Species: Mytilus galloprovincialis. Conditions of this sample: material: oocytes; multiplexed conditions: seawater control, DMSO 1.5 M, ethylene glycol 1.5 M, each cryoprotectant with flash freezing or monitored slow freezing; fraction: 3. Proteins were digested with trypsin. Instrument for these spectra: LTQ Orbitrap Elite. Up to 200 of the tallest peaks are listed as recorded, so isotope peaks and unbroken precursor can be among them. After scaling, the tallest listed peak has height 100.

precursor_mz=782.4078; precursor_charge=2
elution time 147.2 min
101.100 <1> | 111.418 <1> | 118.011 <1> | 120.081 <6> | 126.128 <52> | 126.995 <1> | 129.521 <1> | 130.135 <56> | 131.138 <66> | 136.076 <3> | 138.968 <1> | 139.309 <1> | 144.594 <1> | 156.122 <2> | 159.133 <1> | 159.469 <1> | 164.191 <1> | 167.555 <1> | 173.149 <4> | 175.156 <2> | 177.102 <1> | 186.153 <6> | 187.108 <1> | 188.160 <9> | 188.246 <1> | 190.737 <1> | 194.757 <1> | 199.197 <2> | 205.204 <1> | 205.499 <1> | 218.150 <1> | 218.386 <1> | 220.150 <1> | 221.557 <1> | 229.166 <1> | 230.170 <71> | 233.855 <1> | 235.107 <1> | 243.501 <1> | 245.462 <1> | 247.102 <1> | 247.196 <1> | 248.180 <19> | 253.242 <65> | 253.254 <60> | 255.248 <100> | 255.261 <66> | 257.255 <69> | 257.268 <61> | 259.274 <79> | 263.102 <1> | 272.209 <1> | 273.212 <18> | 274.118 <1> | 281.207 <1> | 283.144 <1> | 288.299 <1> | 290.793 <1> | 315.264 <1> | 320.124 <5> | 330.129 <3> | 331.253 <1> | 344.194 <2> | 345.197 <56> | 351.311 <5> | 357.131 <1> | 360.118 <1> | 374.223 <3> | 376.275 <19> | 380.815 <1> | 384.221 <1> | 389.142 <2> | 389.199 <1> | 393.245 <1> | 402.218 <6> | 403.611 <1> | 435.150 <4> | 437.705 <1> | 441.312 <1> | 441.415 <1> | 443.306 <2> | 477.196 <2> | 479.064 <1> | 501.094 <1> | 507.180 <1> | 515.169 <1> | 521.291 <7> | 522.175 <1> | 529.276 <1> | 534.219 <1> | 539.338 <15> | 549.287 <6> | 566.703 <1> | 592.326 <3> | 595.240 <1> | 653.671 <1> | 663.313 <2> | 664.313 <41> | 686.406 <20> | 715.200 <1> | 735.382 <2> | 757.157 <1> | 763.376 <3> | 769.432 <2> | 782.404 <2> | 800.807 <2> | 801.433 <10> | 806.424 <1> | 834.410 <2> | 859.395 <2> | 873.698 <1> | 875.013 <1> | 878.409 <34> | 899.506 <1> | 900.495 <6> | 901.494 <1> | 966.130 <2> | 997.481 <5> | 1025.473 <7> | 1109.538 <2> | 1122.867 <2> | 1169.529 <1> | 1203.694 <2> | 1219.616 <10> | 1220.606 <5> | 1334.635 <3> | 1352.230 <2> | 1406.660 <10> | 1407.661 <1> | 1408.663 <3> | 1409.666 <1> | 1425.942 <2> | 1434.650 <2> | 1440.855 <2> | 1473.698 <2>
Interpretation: [TMT6plex]-N[Deamidated]GFDVDFYK[TMT6plex] (99%)
PTMs: a TMT 6/10/11-plex tag on the N-terminus, deamidation on N1 and a TMT 6/10/11-plex tag on K9
Elemental formula: C68[13C]8H108N12[15N]2O21
Monoisotopic mass: 1562.8023 Da
Error: -0.8 ppm
Bonds covered: 8 of 8
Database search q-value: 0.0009
Species: Mytilus galloprovincialis
Fragment ions: 376.28 (y1) | 539.34 (y2) | 686.41 (y3) | 801.43 (y4) | 900.50 (y5) | 1219.62 (y8) | 345.20 (b1) | 402.22 (b2) | 549.29 (b3) | 664.31 (b4) | 763.38 (b5) | 878.41 (b6) | 1025.47 (b7) | 374.22 (a2) | 521.29 (a3) | 735.38 (a5) | 997.48 (a7) | 782.40 (prec²⁺) | 320.12 (int. GFD) | 330.13 (int. DVD) | 477.20 (int. FDVD) | 120.08 (F immonium) | 136.08 (Y immonium) | 230.17 (intact tag) | 126.13 (reporter ion) | 130.14 (reporter ion) | 131.14 (reporter ion) | 901.49 (y5 iso1)